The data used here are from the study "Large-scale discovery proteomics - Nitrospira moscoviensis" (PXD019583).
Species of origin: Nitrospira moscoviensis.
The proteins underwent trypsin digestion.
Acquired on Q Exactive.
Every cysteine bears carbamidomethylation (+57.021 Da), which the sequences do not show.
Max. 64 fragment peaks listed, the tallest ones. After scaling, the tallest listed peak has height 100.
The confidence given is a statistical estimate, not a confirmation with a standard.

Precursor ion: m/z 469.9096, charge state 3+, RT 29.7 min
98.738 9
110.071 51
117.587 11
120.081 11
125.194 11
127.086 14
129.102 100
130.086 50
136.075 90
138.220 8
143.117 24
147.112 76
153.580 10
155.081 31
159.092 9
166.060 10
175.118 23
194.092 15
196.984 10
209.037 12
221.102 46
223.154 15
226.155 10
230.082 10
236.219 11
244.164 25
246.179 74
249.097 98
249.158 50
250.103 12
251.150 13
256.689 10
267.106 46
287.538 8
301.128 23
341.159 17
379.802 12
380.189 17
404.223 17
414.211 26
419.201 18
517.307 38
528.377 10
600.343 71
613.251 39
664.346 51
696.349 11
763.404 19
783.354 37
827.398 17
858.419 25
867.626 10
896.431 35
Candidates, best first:
  EHLGLPDREDVK | 0.90
Molecular formula: C60H98N18O21; Calculated mass: 1406.7154 Da; Precursor mass error: -6.0 ppm; Bond coverage: 5 of 11; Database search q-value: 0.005; Source protein: Phosphomethylpyrimidine synthase (thiC, A0A0K2G9W3)
Identified fragments:
ion	m/z
y1	147.112
y2	246.179
y7	858.419
b2	267.106
b3	380.189
y1-H2O	129.102
y1-NH3	130.086
b2-H2O	249.097
b4-H2O	419.201
int. PDRED	613.251
imm H	110.071